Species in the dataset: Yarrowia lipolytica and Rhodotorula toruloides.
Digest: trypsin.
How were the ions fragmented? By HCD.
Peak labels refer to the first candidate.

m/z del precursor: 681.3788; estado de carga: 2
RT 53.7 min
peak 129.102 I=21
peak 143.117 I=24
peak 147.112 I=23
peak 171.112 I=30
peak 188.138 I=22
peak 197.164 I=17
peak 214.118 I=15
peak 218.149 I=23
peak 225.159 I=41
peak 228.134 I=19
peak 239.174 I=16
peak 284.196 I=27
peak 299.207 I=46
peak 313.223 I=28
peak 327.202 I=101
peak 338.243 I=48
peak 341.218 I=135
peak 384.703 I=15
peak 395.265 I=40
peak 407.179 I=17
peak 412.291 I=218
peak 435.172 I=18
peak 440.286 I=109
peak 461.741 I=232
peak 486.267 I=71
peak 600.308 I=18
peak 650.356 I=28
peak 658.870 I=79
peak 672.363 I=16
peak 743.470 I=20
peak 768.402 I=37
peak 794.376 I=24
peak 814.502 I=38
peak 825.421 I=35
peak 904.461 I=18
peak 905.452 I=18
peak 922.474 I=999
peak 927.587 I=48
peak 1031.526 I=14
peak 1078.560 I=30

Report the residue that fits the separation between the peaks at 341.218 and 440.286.
Gap of 99.068 observed, consistent with residue mass 99.068 for valine (V).

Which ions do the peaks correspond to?
y_10 = 922.474; y_10^2+ = 461.741; a_5 = 412.291; b_4 = 341.218; b_5 = 440.286; y_5 = 486.267; y_8 = 768.402; y_9 = 825.421; b_2 = 171.112; y_12 = 1078.560; a_4 = 313.223; b_3 = 284.196; a_2 = 143.117; y_1 = 147.112; y_1-18 = 129.102; y_10-17 = 905.452; y_6 = 600.308; y_8^2+ = 384.703

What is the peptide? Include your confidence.
GLLGVPGPANPQGGK
Estimated probability: 99%

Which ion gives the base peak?
Ion: y_10. m/z: 922.474. Corresponds to the last 10 residues (PGPANPQGGK), charge 1+.

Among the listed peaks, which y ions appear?
y1, y5, y6, y8, y9, y10 and y12.